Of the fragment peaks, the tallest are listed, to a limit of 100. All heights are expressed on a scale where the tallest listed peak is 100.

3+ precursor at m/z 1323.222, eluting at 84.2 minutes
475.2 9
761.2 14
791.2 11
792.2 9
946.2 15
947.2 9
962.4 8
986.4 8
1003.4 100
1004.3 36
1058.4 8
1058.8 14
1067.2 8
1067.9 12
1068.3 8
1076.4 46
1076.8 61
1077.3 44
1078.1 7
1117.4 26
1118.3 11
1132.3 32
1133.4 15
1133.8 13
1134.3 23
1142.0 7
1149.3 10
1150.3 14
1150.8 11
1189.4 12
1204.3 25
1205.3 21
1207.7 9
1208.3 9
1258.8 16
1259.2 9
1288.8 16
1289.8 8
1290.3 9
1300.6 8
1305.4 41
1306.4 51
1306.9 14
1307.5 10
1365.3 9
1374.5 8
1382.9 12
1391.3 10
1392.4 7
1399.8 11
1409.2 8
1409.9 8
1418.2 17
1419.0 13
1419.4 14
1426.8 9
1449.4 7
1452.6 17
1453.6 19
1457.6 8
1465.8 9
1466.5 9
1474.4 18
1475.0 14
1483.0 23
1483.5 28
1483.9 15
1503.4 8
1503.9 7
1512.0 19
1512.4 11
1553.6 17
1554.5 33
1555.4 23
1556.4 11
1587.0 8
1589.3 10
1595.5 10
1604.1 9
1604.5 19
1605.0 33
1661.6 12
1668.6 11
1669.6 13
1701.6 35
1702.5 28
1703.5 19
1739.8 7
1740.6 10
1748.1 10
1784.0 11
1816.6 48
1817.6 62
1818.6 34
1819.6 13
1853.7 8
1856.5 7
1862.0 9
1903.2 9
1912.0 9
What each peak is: y5 (475.2) | b6 (761.2) | y8 (791.2) | b8 (946.2) | b8 M+1 (947.2) | y10 (1003.4) | y10 M+1 (1004.3) | y21^2 (1076.8) | y11 (1117.4) | y11 M+1 (1118.3) | b9 (1132.3) | b9 M+1 (1133.4) | y22^2 (1133.8) | b20^2 (1150.3) | b10 (1189.4) | y12 (1204.3) | y12 M+1 (1205.3) | b21^2 (1208.3) | y13 (1305.4) | b24^2 (1382.9) | b12 (1391.3) | b12 M+1 (1392.4) | y14 (1452.6) | b26^2 (1483.5) | y28^2 (1512.0) | y15 (1553.6) | b13 (1554.5) | b13 M+1 (1555.4) | b28^2 (1589.3) | y30^2 (1604.5) | y16 (1668.6) | y16 M+1 (1669.6) | b14 (1701.6) | b14 M+1 (1702.5) | y17 (1739.8) | b15 (1816.6) | b15 M+1 (1817.6) | y18 (1853.7)
Likeliest peptide: THDMYIGQWGSDYFDPNSNADTFTSNPDNSDAGTVK
Assignment confidence: high, 99%
PTMs: none; Elemental formula: C170H239N45O64S; Monoisotopic mass: 3966.6551 Da; Share of listed intensity explained: 51%; Precursor neutral mass: 3966.644 Da

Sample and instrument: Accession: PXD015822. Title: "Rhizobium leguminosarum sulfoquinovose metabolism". Species: Rhizobium cf. leguminosarum. Proteins were cut into peptides with trypsin. How were the spectra acquired? On LTQ Orbitrap Elite, using CID. Fragment m/z values are accurate only to about 0.5.